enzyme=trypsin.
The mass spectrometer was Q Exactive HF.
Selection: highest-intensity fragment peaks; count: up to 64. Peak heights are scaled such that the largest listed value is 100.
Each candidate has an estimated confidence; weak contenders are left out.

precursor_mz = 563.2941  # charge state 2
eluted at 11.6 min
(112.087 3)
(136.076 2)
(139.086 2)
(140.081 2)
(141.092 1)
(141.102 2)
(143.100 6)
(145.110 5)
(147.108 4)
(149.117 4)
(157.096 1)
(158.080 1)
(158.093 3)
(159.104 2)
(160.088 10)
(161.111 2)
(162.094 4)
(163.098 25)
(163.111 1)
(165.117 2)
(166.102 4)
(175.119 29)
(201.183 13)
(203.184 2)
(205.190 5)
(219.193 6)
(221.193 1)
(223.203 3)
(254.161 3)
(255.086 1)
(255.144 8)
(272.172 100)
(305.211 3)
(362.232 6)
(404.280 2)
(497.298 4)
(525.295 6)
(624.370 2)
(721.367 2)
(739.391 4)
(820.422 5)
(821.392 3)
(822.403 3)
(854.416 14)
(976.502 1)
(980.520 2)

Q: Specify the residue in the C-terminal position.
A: Residue: arginine (R).

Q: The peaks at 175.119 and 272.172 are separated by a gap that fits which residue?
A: That is a gap of 97.053, so it matches proline (P) (residue mass 97.053).

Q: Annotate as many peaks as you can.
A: 112.09: immonium R-NH3; 136.08: immonium Y; 158.09: y1-NH3; 175.12: y1; 254.16: y2-H2O; 255.14: y2-NH3; 272.17: y2; 305.21: whole tag; 362.23: b1; 497.30: a2; 525.30: b2; 624.37: b3; 739.39: b4; 854.42: b5

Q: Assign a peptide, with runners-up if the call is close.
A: [iTRAQ8plex]-GYVDDPR
Reliability: 99%

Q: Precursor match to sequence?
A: By calculation the m/z is 563.2957, which means an error of -2.9 ppm.

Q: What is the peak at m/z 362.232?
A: The ion observed at m/z 362.232 is b1. It represents the first residue (G), charge 1+.

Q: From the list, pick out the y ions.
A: y1 and y2.